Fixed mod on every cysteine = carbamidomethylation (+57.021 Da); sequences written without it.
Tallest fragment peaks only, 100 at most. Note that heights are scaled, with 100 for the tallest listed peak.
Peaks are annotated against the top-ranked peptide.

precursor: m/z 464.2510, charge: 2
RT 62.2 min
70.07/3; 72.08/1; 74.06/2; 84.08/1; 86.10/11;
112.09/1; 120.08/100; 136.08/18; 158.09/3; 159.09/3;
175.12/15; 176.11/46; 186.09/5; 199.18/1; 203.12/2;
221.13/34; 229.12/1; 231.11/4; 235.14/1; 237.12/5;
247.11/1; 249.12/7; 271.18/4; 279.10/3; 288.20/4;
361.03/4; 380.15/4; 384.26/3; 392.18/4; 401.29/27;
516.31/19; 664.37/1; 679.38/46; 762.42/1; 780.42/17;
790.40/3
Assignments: y1 +R at 175.12 | y2 +L at 288.20 | y3 +L at 401.29 | y4 +D at 516.31 | y5 +Y at 679.38 | y6 +T at 780.42 | b2 +FT at 249.12 | y1-NH3 at 158.09 | y2-NH3 at 271.18 | y3-NH3 at 384.26 | y6-H2O at 762.42 | b2-H2O at 231.11 | a2 at 221.13 | int(DL) at 229.12 | int(YD) at 279.10 | int(TYD) at 380.15 | int(YDL) at 392.18 | immonium T at 74.06 | immonium L/I at 86.10 | immonium R-NH3 at 112.09 | immonium F at 120.08 | immonium Y at 136.08
Possible peptides:
#1 FTYDLLR	0.99
Mods: none | Molecular formula: C44H66N10O12 | Error: +1.4 ppm | Explained intensity: 81% | Backbone bonds with an ion: 6 of 6 | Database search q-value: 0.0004 | Protein's organism: Dreissena polymorpha | Measured neutral mass: 926.487 Da | Order taken from the database: none

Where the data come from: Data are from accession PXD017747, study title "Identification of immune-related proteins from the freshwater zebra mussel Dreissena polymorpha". The analysed material came from Dreissena polymorpha. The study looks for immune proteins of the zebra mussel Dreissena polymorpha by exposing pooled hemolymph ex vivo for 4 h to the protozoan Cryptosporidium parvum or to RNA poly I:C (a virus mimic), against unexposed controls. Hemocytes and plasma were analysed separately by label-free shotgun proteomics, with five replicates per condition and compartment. Proteins were subjected to digestion with trypsin. Source instrument: Q Exactive HF.